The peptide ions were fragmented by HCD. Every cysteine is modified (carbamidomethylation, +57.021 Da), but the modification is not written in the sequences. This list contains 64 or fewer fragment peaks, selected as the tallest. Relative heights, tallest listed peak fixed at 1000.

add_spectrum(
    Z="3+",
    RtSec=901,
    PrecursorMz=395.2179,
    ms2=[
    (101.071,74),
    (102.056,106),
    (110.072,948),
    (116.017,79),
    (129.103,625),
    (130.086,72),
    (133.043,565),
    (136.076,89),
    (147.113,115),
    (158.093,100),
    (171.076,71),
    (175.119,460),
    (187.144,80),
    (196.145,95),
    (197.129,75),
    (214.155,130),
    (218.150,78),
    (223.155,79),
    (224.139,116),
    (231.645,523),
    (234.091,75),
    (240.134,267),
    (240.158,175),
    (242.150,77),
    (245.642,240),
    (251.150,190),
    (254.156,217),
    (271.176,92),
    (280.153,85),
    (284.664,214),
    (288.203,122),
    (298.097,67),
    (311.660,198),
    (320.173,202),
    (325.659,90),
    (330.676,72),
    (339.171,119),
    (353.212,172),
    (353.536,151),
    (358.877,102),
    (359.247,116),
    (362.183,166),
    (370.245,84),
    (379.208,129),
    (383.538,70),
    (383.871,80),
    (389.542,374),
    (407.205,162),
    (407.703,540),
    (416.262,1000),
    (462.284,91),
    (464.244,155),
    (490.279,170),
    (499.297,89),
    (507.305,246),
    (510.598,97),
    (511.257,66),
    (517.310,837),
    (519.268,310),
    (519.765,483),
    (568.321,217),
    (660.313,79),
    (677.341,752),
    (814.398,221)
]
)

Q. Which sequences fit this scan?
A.
#1 KQLHCTGALR, probability 99%

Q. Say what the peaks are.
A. 101.071 is Q immonium, 110.072 is H immonium, 133.043 is C(cam) immonium, 158.093 is y1-NH3, 175.119 is y1, 214.155 is int QL-CO, 223.155 is int LH-CO, 240.134 is b2-NH3, 242.150 is int QL, 245.642 is b4-NH3(2+), 251.150 is int LH, 254.156 is b4(2+), 271.176 is y2-NH3, 288.203 is y2, 298.097 is int HC, 325.659 is b5-NH3(2+), 339.171 is y6(2+), 370.245 is b3, 379.208 is int QLH, 389.542 is precursor-NH3(3+), 407.703 is y7(2+), 416.262 is y4, 464.244 is y8(2+), 490.279 is b4-NH3, 499.297 is y5-H2O, 507.305 is b4, 517.310 is y5, 519.268 is y9-H2O(2+), 519.765 is y9-NH3(2+), 660.313 is y6-NH3, 677.341 is y6, 814.398 is y7

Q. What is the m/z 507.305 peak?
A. The m/z 507.305 peak is b4, meaning the first 4 residues (KQLH), charge 1+.

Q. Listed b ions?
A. b3 and b4.

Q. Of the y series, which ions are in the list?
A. y1, y2, y4, y5, y6, y7 and y8.